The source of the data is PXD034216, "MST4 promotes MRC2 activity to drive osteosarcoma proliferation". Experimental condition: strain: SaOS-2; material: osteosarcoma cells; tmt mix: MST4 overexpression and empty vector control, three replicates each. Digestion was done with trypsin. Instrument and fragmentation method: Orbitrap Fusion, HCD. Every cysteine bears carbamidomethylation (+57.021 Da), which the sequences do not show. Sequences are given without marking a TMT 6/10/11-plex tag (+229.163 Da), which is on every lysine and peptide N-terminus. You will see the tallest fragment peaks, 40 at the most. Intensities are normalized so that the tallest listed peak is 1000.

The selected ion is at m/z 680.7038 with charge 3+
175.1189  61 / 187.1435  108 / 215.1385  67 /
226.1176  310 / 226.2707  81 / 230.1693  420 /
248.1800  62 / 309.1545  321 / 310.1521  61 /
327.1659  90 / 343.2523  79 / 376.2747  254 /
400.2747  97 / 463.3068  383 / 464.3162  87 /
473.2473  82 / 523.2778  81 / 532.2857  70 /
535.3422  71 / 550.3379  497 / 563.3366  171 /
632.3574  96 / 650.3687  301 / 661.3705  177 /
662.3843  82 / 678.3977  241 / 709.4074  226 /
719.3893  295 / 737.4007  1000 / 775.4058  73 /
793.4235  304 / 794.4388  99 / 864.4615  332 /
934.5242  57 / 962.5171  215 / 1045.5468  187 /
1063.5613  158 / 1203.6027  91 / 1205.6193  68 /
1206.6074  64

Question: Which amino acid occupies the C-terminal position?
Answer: Lysine [K].

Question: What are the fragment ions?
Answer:
737.4007 → b(5)
550.3379 → y(3)
230.1693 → tag ion
463.3068 → y(2)
864.4615 → y(6)
309.1545 → internal-PQT-H2O
226.1176 → internal-PQ
793.4235 → y(5)
650.3687 → b(4)
719.3893 → b(5)-H2O
376.2747 → y(1)
678.3977 → y(4)
709.4074 → a(5)
962.5171 → b(7)
1045.5468 → b(8)-H2O
661.3705 → y(4)-NH3
563.3366 → b(3)
1063.5613 → b(8)
187.1435 → internal-TL-CO
400.2747 → b(2)
632.3574 → b(4)-H2O
327.1659 → internal-PQT
343.2523 → b(1)
775.4058 → y(5)-H2O
535.3422 → a(3)
215.1385 → internal-TL

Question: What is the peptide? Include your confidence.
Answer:
1) IGYSSPQTLADQSSK (prob. 99%)

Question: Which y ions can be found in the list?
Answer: y1, y2, y3, y4, y5 and y6.

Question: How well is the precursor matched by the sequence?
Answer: m/z (calc) = 680.7053; error = -2.2 ppm.